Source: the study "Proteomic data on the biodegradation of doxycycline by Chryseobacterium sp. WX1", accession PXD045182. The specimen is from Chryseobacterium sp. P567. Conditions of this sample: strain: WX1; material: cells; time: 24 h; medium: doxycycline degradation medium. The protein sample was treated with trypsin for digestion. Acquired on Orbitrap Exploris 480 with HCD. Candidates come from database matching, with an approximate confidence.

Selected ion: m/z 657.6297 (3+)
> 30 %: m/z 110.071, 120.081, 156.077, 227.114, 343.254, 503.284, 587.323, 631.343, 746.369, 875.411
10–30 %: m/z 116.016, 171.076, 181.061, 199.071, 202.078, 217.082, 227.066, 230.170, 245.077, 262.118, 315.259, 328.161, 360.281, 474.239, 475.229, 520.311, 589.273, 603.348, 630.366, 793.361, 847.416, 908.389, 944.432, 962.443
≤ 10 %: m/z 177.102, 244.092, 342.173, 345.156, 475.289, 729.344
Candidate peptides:
#1 (+229.16)-LC(+57.02)QDESTDGFNFTAH (0.99)
Mods: a TMT 6/10/11-plex tag on the N-terminus and carbamidomethylation on C2 | Elemental formula: C81[13C]4H124N21[15N]O30S | Error: -0.3 ppm | Explained intensity: 80% | Source protein: GNAT family N-acetyltransferase (EU348_10545, A0A411DMJ9) | Position in protein: 382-396 | Observed mass: 1969.867 Da
Fragment assignments: 110.071 [immonium H], 120.081 [immonium F], 156.077 [y1], 199.071 [internal ES-18], 217.082 [internal ES], 227.066 [internal DE-18], 227.114 [y2], 230.170 [tag ion], 244.092 [internal QD], 245.077 [internal DE], 262.118 [internal FN], 315.259 [a1], 328.161 [y3], 343.254 [b1], 475.229 [y4], 475.289 [a2], 503.284 [b2], 589.273 [y5], 603.348 [a3], 631.343 [b3], 729.344 [b4-17], 746.369 [b4], 793.361 [y7], 847.416 [a5], 875.411 [b5], 908.389 [y8], 944.432 [b6-18], 962.443 [b6]